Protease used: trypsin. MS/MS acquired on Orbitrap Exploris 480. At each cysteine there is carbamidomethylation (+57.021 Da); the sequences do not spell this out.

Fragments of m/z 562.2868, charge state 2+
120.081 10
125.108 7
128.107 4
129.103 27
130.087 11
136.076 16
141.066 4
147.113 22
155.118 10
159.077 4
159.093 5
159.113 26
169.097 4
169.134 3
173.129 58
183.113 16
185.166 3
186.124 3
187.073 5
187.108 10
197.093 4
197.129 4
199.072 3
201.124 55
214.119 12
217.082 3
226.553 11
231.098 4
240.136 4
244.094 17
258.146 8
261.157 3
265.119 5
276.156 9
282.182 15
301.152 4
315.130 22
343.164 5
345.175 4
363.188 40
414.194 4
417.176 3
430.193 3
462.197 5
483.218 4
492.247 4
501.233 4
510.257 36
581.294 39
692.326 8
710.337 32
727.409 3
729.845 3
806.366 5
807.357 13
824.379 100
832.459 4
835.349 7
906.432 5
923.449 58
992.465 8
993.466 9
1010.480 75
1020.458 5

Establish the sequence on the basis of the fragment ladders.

From precursor m/z 562.2868 and charge 2+, the neutral mass comes to 1122.559 Da.

y ladder as read from the C-terminus, with water plus a proton (19.018) as the base:
y1 147.113: +128.095 = K
y2 276.156: +129.043 = E
y3 363.188: +87.032 = S
y4 510.257: +147.069 = F
y5 581.294: +71.037 = A
y6 710.337: +129.043 = E
y7 824.379: +114.042 = N
y8 923.449: +99.070 = V
y9 1010.480: +87.031 = S
Going from the last y ion to the whole peptide (MH+): 113.09 = L/I

For the matched peptide, LSVNEAFSEK, the calculated mass is 1122.556 Da. These steps cannot tell L from I.

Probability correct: 99%
Matched peaks: 824.379 (y7) | 1010.480 (y9) | 173.129 (a2) | 923.449 (y8) | 201.124 (b2) | 363.188 (y3) | 581.294 (y5) | 510.257 (y4) | 710.337 (y6) | 129.103 (y1-H2O) | 159.113 (int(SV-CO)) | 147.113 (y1) | 315.130 (int(NEA)) | 244.094 (int(NE)) | 183.113 (b2-H2O) | 282.182 (b3-H2O) | 807.357 (y7-NH3) | 214.119 (int(VN)) | 130.087 (y1-NH3) | 120.081 (immonium F) | 187.108 (int(SV)) | 993.466 (y9-H2O 13C) | 276.156 (y2) | 258.146 (y2-H2O) | 992.465 (y9-H2O) | 692.326 (y6-H2O) | 343.164 (int(VNE)) | 806.366 (y7-H2O) | 462.197 (int(NEAF)) | 492.247 (y4-H2O) | 345.175 (y3-H2O) | 169.097 (int(SV-H2O)) | 301.152 (int(SVN)) | 430.193 (int(SVNE)) | 217.082 (int(SE)) | 199.072 (int(SE-H2O)) | 186.124 (int(VN-CO))